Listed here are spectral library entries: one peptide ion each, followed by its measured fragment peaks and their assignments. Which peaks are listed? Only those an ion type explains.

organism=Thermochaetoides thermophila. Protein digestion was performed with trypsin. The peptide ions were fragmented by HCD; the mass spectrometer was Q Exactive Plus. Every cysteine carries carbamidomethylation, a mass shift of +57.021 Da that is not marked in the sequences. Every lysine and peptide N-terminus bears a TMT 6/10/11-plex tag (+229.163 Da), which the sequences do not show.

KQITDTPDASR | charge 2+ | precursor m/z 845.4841
	175.119;18 y1
	230.170;18 cleaved tag
	333.187;63 y3
	522.825;12 b5^2+
	545.268;8 y5
	573.351;5 b6^2+
	587.428;18 b1
	646.314;99 y6
	679.386;15 b8^2+
	715.485;10 b2
	828.567;8 b3
	836.474;26 parent-H2O^2+
	836.968;46 parent-NH3^2+
	862.391;6 y8
	929.615;7 b4
	975.471;5 y9
	1044.643;100 b5
	1103.530;14 y10
	1145.689;10 b6
	1357.769;29 b8
Estimated confidence: 90%

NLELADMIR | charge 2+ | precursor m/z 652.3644
	175.119;36 y1
	230.170;23 cleaved tag
	271.176;9 y2-NH3
	288.202;5 y2
	344.212;18 b1
	419.242;60 y3
	429.302;6 a2
	457.296;10 b2
	534.269;4 y4
	586.339;29 b3
	605.306;5 y5
	643.360;7 parent-H2O^2+
	643.853;18 parent-NH3^2+
	699.422;17 b4
	718.390;16 y6
	770.461;10 b5
	847.433;14 y7
	885.487;100 b6
	960.516;16 y8
	1016.527;33 b7
	1129.602;10 b8
Estimated confidence: 99%

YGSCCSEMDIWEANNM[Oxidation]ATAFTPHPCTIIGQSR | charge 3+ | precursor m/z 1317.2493
	110.071;5 immonium H
	159.091;12 immonium W
	207.123;9 int PH-CO
	230.169;13 cleaved tag
	235.118;16 int PH
	262.150;5 y2
	316.128;6 int WE
	393.232;6 b1
	447.229;16 y4
	560.313;10 y5
	575.792;6 y10-H2O^2+
	633.324;7 y11^2+
	673.399;5 y6
	697.313;6 b4
	774.446;8 y7
	857.347;8 b5
	934.474;7 y8
	944.378;7 b6
	1014.509;6 y9-NH3
	1031.528;100 y9
	1073.418;12 b7
	1168.583;7 y10
	1204.459;8 b8
	1265.640;43 y11
	1295.915;5 parent-CH4SO^3+
	1296.240;16 parent-CH4SO^3+ 13C
	1319.485;34 b9
	1366.685;15 y12
	1432.568;27 b10
	1513.760;11 y13
	1584.781;6 y14
	1618.648;7 b11
	1685.844;6 y15
Estimated confidence: 99%

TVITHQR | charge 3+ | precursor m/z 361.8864
	110.071;32 immonium H
	175.119;22 y1
	220.621;15 y3^2+
	230.170;11 cleaved tag
	239.113;10 int TH
	266.124;6 int HQ
	271.145;4 y4^2+
	285.166;3 y2-H2O
	286.150;14 y2-NH3
	303.177;31 y2
	303.222;12 a1
	331.217;71 b1
	367.172;3 int THQ
	402.290;29 a2
	412.275;9 b2-H2O
	423.209;7 y3-NH3
	430.285;100 b2
	440.235;40 y3
	515.375;6 a3
	523.273;6 y4-H2O
	524.254;5 y4-NH3
	541.283;44 y4
	543.369;23 b3
	626.407;5 b4-H2O
	644.417;6 b4
	654.367;6 y5
Estimated confidence: 99%